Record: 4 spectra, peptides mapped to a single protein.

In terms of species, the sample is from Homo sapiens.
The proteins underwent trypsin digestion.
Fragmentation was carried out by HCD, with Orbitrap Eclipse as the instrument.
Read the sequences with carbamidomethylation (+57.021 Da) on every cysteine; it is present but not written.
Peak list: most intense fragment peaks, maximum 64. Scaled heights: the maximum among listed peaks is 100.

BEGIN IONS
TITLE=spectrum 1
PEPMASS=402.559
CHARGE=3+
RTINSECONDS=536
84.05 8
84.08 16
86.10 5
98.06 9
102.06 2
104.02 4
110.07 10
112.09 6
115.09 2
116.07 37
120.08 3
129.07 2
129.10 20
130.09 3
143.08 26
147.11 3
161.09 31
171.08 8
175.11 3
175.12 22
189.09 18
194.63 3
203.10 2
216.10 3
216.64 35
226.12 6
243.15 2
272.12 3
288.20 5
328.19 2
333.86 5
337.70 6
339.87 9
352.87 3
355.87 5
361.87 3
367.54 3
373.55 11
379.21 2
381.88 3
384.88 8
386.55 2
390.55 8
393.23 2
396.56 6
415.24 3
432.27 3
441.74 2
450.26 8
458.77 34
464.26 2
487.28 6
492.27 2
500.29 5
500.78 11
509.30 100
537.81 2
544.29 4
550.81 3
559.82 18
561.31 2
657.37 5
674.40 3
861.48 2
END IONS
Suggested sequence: STTNKLETRR
Confidence: 0.99
Peak labels: 84.05 -> immonium E-H2O; 84.08 -> immonium K-NH3; 86.10 -> immonium L/I; 102.06 -> immonium E; 112.09 -> immonium R-NH3; 161.09 -> a2; 171.08 -> b2-H2O; 175.11 -> int(TT-CO); 175.12 -> y1; 189.09 -> b2; 203.10 -> int(TT); 216.10 -> int(TN); 216.64 -> y3^2; 243.15 -> int(NK); 272.12 -> b3-H2O; 337.70 -> y5^2; 339.87 -> y8^3; 373.55 -> y9^3; 393.23 -> y6-NH3^2; 396.56 -> p-H2O^3; 415.24 -> y3-NH3; 432.27 -> y3; 450.26 -> y7-NH3^2; 458.77 -> y7^2; 500.29 -> y8-H2O^2; 500.78 -> y8-NH3^2; 509.30 -> y8^2; 544.29 -> y4-NH3; 550.81 -> y9-H2O^2; 559.82 -> y9^2; 561.31 -> y4; 657.37 -> y5-NH3; 674.40 -> y5

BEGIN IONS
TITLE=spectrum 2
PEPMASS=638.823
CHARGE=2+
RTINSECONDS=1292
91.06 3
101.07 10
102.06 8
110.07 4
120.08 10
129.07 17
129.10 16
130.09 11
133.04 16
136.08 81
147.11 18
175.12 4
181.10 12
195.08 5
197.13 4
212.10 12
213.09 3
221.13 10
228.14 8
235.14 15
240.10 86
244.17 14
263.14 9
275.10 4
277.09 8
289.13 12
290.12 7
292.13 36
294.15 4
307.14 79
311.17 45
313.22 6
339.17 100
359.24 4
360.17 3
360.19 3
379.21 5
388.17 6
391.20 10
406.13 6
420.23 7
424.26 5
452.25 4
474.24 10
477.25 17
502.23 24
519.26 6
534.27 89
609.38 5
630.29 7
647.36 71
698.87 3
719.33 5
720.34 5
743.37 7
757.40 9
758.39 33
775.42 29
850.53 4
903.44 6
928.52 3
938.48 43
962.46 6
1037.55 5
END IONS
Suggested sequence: [-17.0265]-QQVYQLGGICK
Confidence: 0.99
Peak labels: 101.07 -> immonium Q; 129.10 -> y1-H2O; 130.09 -> y1-NH3; 133.04 -> immonium C(cam); 136.08 -> immonium Y; 147.11 -> y1; 212.10 -> a2; 228.14 -> int(QV); 235.14 -> int(VY-CO); 240.10 -> b2; 263.14 -> int(VY); 289.13 -> y2-H2O; 290.12 -> y2-NH3; 292.13 -> int(YQ); 307.14 -> y2; 311.17 -> a3; 339.17 -> b3; 388.17 -> int(GGIC); 391.20 -> int(QVY); 420.23 -> y3; 474.24 -> a4; 477.25 -> y4; 502.23 -> b4; 519.26 -> int(QVYQ); 534.27 -> y5; 630.29 -> b5; 647.36 -> y6; 743.37 -> b6; 758.39 -> y7-NH3; 775.42 -> y7; 938.48 -> y8; 1037.55 -> y9
Looks chimeric with: M[+15.9949]EEIVEGCTGALHILAR, charge 3, m/z 638.99; its peaks: 175.12 -> y1; 277.09 -> b2; 359.24 -> y3; 406.13 -> b3; 609.38 -> y5; 850.53 -> y8

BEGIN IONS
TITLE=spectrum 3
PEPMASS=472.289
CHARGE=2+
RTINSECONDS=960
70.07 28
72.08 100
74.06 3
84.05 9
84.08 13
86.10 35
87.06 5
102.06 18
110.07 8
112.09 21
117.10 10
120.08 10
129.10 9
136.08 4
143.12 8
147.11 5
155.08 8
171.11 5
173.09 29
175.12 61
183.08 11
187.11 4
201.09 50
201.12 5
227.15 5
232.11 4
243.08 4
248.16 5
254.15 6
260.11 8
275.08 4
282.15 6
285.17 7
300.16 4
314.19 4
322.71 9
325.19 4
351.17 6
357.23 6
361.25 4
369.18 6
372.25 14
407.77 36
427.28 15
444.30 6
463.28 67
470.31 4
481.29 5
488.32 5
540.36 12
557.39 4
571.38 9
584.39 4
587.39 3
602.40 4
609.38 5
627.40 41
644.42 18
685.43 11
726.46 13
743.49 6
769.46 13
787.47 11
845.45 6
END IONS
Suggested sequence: EAVSLLRR
Confidence: 0.99
Peak labels: 72.08 -> immonium V; 84.05 -> immonium E-H2O; 86.10 -> immonium L/I; 102.06 -> a1; 112.09 -> immonium R-NH3; 143.12 -> int(AV-CO); 171.11 -> int(AV); 173.09 -> a2; 175.12 -> y1; 183.08 -> b2-H2O; 187.11 -> int(VS); 201.09 -> b2; 201.12 -> int(SL); 282.15 -> b3-H2O; 300.16 -> b3; 314.19 -> y2-NH3; 322.71 -> y5^2; 369.18 -> b4-H2O; 372.25 -> y6^2; 407.77 -> y7^2; 427.28 -> y3-NH3; 444.30 -> y3; 463.28 -> p-H2O^2; 470.31 -> int(SLLR); 540.36 -> y4-NH3; 557.39 -> y4; 627.40 -> y5-NH3; 644.42 -> y5; 726.46 -> y6-NH3; 743.49 -> y6; 769.46 -> b7

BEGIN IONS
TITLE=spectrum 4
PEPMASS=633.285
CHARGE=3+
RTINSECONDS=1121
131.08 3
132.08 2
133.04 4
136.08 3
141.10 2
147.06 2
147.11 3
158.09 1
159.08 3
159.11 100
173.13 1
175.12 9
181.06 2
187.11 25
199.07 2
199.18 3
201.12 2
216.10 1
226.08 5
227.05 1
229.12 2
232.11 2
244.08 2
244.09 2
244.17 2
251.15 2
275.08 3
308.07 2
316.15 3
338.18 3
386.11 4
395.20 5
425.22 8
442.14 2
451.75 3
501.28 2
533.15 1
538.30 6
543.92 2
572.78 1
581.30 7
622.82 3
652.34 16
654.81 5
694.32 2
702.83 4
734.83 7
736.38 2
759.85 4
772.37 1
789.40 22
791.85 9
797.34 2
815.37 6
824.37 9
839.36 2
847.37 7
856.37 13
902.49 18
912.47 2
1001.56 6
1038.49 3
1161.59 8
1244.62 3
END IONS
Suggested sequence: SVENCM[+15.9949]CVLHNLSYR
Confidence: 0.99
Peak labels: 133.04 -> immonium C(cam); 136.08 -> immonium Y; 158.09 -> y1-NH3; 159.11 -> a2; 173.13 -> int(LS-CO); 175.12 -> y1; 187.11 -> b2; 201.12 -> int(LS); 216.10 -> int(EN-CO); 226.08 -> int(EN-H2O); 229.12 -> int(VE); 244.09 -> int(EN); 251.15 -> int(LH); 275.08 -> int(NC); 308.07 -> int(CM[+15.9949]); 316.15 -> b3; 338.18 -> y2; 395.20 -> y6^2; 425.22 -> y3; 451.75 -> y7^2; 501.28 -> y8^2; 538.30 -> y4; 572.78 -> y9-NH3^2; 581.30 -> y9^2; 622.82 -> y10-CH4SO^2; 652.34 -> y5; 654.81 -> y10^2; 702.83 -> y11-CH4SO^2; 734.83 -> y11^2; 759.85 -> y12-CH4SO^2; 772.37 -> y6-NH3; 789.40 -> y6; 791.85 -> y12^2; 824.37 -> y13-CH4SO^2; 847.37 -> y13-H2O^2; 856.37 -> y13^2; 902.49 -> y7; 1001.56 -> y8; 1161.59 -> y9; 1244.62 -> y10-CH4SO

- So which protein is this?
  Plakophilin-1 (PKP1, Q13835).

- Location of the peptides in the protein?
  QQVYQLGGICK (281-291), STTNKLETRR (318-327), EAVSLLRR (333-340), SVENCMCVLHNLSYR (471-485).

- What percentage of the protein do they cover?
  Covered residues: 44/747 (6%).